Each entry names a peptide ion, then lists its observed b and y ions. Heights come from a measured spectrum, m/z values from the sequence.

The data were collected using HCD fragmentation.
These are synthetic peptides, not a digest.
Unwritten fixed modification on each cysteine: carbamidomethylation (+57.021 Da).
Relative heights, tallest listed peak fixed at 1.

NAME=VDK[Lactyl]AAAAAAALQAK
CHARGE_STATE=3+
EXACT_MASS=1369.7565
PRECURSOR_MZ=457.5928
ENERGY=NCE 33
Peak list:
- 147.113 | 0.185 "y1"
- 215.103 | 0.020 "b2"
- 218.150 | 0.297 "y2"
- 301.187 | 0.033 "y6^2+"
- 314.669 | 0.058 "b6^2+"
- 346.208 | 0.250 "y3"
- 350.187 | 0.056 "b7^2+"
- 385.706 | 0.047 "b8^2+"
- 415.219 | 0.203 "b3"
- 459.293 | 0.604 "y4"
- 486.256 | 0.153 "b4"
- 530.330 | 0.950 "y5"
- 557.293 | 0.328 "b5"
- 601.367 | 1.000 "y6"
- 628.330 | 0.526 "b6"
- 672.404 | 0.399 "y7"
- 699.367 | 0.369 "b7"
- 743.441 | 0.132 "y8"
- 770.404 | 0.077 "b8"
- 814.478 | 0.030 "y9"
- 841.441 | 0.027 "b9"

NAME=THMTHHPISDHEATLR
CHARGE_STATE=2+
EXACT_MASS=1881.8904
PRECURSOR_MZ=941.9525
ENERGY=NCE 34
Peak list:
- 175.119 | 0.047 "y1"
- 239.114 | 0.226 "b2"
- 370.154 | 0.208 "b3"
- 460.288 | 0.081 "y4"
- 471.202 | 0.086 "b4"
- 569.796 | 0.055 "y10^2+"
- 589.330 | 0.046 "y5"
- 608.261 | 0.094 "b5"
- 726.389 | 0.352 "y6"
- 745.320 | 0.208 "b6"
- 822.899 | 0.088 "y14^2+"
- 928.448 | 0.056 "y8"
- 1138.585 | 1.000 "y10"
- 1157.516 | 0.090 "b10"
- 1275.644 | 0.300 "y11"
- 1412.703 | 0.118 "y12"

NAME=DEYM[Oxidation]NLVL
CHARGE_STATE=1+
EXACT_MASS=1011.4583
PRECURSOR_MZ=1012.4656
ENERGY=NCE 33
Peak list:
- 231.170 | 0.040 "y2"
- 245.077 | 0.640 "b2"
- 408.140 | 1.000 "b3"
- 555.176 | 0.800 "b4"
- 669.218 | 0.500 "b5"
- 782.303 | 0.890 "b6"
- 881.371 | 0.030 "b7"

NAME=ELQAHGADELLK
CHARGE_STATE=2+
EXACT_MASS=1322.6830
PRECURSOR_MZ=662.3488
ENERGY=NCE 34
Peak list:
- 147.113 | 0.954 "y1"
- 243.134 | 0.216 "b2"
- 260.197 | 0.606 "y2"
- 371.193 | 0.309 "b3"
- 373.281 | 0.169 "y3"
- 441.738 | 0.505 "y8^2+"
- 442.230 | 0.190 "b4"
- 476.212 | 0.034 "b9^2+"
- 477.256 | 0.180 "y9^2+"
- 502.324 | 0.281 "y4"
- 541.285 | 0.151 "y10^2+"
- 579.289 | 0.244 "b5"
- 597.828 | 0.075 "y11^2+"
- 617.350 | 0.064 "y5"
- 636.310 | 0.104 "b6"
- 688.388 | 0.153 "y6"
- 707.347 | 0.102 "b7"
- 745.409 | 1.000 "y7"
- 822.374 | 0.344 "b8"
- 882.468 | 0.984 "y8"
- 951.417 | 0.856 "b9"
- 953.505 | 0.759 "y9"
- 1064.501 | 0.781 "b10"
- 1081.564 | 0.131 "y10"
- 1177.585 | 0.247 "b11"

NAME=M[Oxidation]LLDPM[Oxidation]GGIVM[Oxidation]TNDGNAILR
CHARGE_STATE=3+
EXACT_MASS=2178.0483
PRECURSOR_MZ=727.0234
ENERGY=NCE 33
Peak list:
- 175.119 | 0.290 "y1"
- 261.127 | 0.483 "b2"
- 288.203 | 0.254 "y2"
- 374.211 | 0.291 "b3"
- 401.287 | 0.151 "y3"
- 472.324 | 0.151 "y4"
- 489.238 | 0.294 "b4"
- 560.774 | 0.027 "y10^2+"
- 586.291 | 0.055 "b5"
- 586.367 | 0.097 "y5"
- 610.309 | 0.022 "y11^2+"
- 643.389 | 0.737 "y6"
- 733.326 | 0.042 "b6"
- 758.416 | 0.462 "y7"
- 790.347 | 0.063 "b7"
- 845.916 | 0.073 "y16^2+"
- 847.369 | 0.542 "b8"
- 872.458 | 0.554 "y8"
- 960.453 | 0.427 "b9"
- 973.506 | 1.000 "y9"
- 1059.521 | 0.130 "b10"
- 1120.542 | 0.370 "y10"
- 1219.610 | 0.178 "y11"
- 1332.694 | 0.028 "y12"
- 1446.737 | 0.033 "y14"

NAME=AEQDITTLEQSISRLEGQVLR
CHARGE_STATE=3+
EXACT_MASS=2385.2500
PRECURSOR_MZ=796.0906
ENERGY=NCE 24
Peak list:
- 201.087 | 0.150 "b2"
- 329.146 | 0.090 "b3"
- 444.173 | 0.160 "b4"
- 485.793 | 0.010 "y8^2+"
- 529.309 | 0.030 "y9^2+"
- 557.257 | 0.150 "b5"
- 572.352 | 0.040 "y5"
- 585.851 | 0.020 "y10^2+"
- 629.367 | 0.040 "y11^2+"
- 658.304 | 0.040 "b6"
- 693.397 | 0.070 "y12^2+"
- 701.394 | 0.020 "y6"
- 757.918 | 0.200 "y13^2+"
- 814.460 | 0.160 "y14^2+"
- 864.984 | 0.320 "y15^2+"
- 872.436 | 0.010 "b8"
- 915.508 | 1.000 "y16^2+"
- 972.050 | 0.200 "y17^2+"
- 1029.563 | 0.350 "y18^2+"
- 1093.592 | 0.220 "y19^2+"

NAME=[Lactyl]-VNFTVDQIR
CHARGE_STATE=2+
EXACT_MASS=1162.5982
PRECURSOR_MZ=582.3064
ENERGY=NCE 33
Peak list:
- 172.097 | 0.351 "b1"
- 175.119 | 0.155 "y1"
- 286.140 | 0.481 "b2"
- 288.203 | 0.070 "y2"
- 315.682 | 0.008 "y5^2+"
- 416.262 | 0.292 "y3"
- 433.208 | 0.069 "b3"
- 439.740 | 0.006 "y7^2+"
- 531.289 | 0.401 "y4"
- 534.256 | 0.027 "b4"
- 630.357 | 0.621 "y5"
- 731.405 | 1.000 "y6"
- 878.473 | 0.418 "y7"
- 992.516 | 0.179 "y8"

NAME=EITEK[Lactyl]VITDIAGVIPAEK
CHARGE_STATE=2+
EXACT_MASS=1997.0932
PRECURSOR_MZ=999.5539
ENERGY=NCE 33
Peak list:
- 147.113 | 0.085 "y1"
- 243.134 | 0.068 "b2"
- 276.155 | 0.094 "y2"
- 344.182 | 0.041 "b3"
- 347.193 | 0.081 "y3"
- 444.245 | 1.000 "y4"
- 473.224 | 0.050 "b4"
- 557.329 | 0.211 "y5"
- 656.398 | 0.020 "y6"
- 673.340 | 0.091 "b5"
- 713.419 | 0.139 "y7"
- 772.409 | 0.092 "b6"
- 784.456 | 0.089 "y8"
- 885.493 | 0.026 "b7"
- 897.540 | 0.052 "y9"
- 1012.567 | 0.065 "y10"
- 1101.567 | 0.022 "b9"
- 1113.615 | 0.182 "y11"
- 1226.699 | 0.247 "y12"
- 1325.767 | 0.109 "y13"
- 1525.884 | 0.025 "y14"

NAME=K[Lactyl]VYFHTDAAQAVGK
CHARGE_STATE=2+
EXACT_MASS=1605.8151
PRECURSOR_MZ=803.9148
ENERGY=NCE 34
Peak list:
- 147.113 | 1.000 "y1"
- 204.134 | 0.979 "y2"
- 300.192 | 0.803 "b2"
- 303.203 | 0.369 "y3"
- 374.240 | 0.155 "y4"
- 463.255 | 0.501 "b3"
- 482.232 | 0.190 "b7^2+"
- 499.257 | 0.245 "y10^2+"
- 502.298 | 0.120 "y5"
- 517.751 | 0.244 "b8^2+"
- 553.269 | 0.201 "b9^2+"
- 617.299 | 0.171 "b10^2+"
- 644.373 | 0.150 "y7"
- 654.323 | 0.232 "y12^2+"
- 747.382 | 0.179 "b5"
- 759.400 | 0.150 "y8"
- 860.447 | 0.431 "y9"
- 997.506 | 0.475 "y10"
- 1034.494 | 0.281 "b8"
- 1105.531 | 0.515 "b9"
- 1144.575 | 0.147 "y11"
- 1233.590 | 0.276 "b10"
- 1304.627 | 0.455 "b11"
- 1307.638 | 0.279 "y12"
- 1403.695 | 0.217 "b12"

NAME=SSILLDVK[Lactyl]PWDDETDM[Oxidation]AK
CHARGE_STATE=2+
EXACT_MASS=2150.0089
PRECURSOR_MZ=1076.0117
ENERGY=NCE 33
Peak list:
- 147.113 | 0.032 "y1"
- 175.071 | 0.041 "b2"
- 218.150 | 0.054 "y2"
- 288.155 | 0.649 "b3"
- 365.185 | 0.110 "y3"
- 401.239 | 0.356 "b4"
- 480.212 | 0.066 "y4"
- 514.324 | 0.093 "b5"
- 581.260 | 0.113 "y5"
- 612.248 | 0.030 "y10^2+"
- 629.350 | 0.127 "b6"
- 710.303 | 0.107 "y6"
- 712.306 | 0.020 "y11^2+"
- 728.419 | 0.045 "b7"
- 825.329 | 0.140 "y7"
- 928.535 | 0.023 "b8"
- 940.356 | 0.117 "y8"
- 1126.436 | 0.058 "y9"
- 1223.489 | 1.000 "y10"
- 1423.605 | 0.211 "y11"
- 1522.673 | 0.063 "y12"
- 1637.700 | 0.074 "y13"
- 1750.784 | 0.027 "y14"

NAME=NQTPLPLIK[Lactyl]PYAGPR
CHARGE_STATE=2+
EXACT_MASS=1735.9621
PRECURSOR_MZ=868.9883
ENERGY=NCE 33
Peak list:
- 175.119 | 0.144 "y1"
- 243.109 | 0.609 "b2"
- 272.172 | 0.021 "y2"
- 329.193 | 0.029 "y3"
- 344.156 | 0.244 "b3"
- 441.209 | 0.019 "b4"
- 554.293 | 0.020 "b5"
- 592.345 | 0.253 "y10^2+"
- 660.346 | 0.375 "y6"
- 733.406 | 0.025 "b13^2+"
- 860.462 | 0.218 "y7"
- 973.547 | 0.203 "y8"
- 1086.631 | 0.070 "y9"
- 1183.683 | 0.997 "y10"
- 1296.767 | 0.057 "y11"
- 1393.820 | 1.000 "y12"
- 1494.868 | 0.140 "y13"

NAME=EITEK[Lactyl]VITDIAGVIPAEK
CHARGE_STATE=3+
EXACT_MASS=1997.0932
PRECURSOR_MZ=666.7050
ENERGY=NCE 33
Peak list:
- 147.113 | 0.041 "y1"
- 243.134 | 0.038 "b2"
- 276.155 | 0.067 "y2"
- 344.182 | 0.015 "b3"
- 347.193 | 0.057 "y3"
- 386.708 | 0.012 "b6^2+"
- 443.250 | 0.045 "b7^2+"
- 444.245 | 1.000 "y4"
- 557.329 | 0.180 "y5"
- 656.398 | 0.038 "y6"
- 673.340 | 0.146 "b5"
- 713.419 | 0.448 "y7"
- 772.409 | 0.266 "b6"
- 784.456 | 0.342 "y8"
- 885.493 | 0.078 "b7"
- 897.540 | 0.031 "y9"
- 986.540 | 0.013 "b8"
- 1012.567 | 0.034 "y10"
- 1101.567 | 0.063 "b9"
- 1113.615 | 0.040 "y11"
- 1226.699 | 0.013 "y12"

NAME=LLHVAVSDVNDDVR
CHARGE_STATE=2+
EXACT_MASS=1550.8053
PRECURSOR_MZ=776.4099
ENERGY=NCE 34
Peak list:
- 175.119 | 0.134 "y1"
- 274.187 | 0.458 "y2"
- 364.234 | 0.742 "b3"
- 389.214 | 0.085 "y3"
- 463.303 | 0.151 "b4"
- 534.340 | 0.124 "b5"
- 618.284 | 0.032 "y5"
- 633.408 | 0.036 "b6"
- 663.326 | 0.116 "y12^2+"
- 717.353 | 0.182 "y6"
- 719.868 | 0.013 "y13^2+"
- 832.380 | 0.073 "y7"
- 835.467 | 0.015 "b8"
- 919.412 | 0.308 "y8"
- 1018.480 | 0.339 "y9"
- 1089.517 | 1.000 "y10"
- 1188.585 | 0.442 "y11"
- 1278.632 | 0.018 "b12"
- 1325.644 | 0.055 "y12"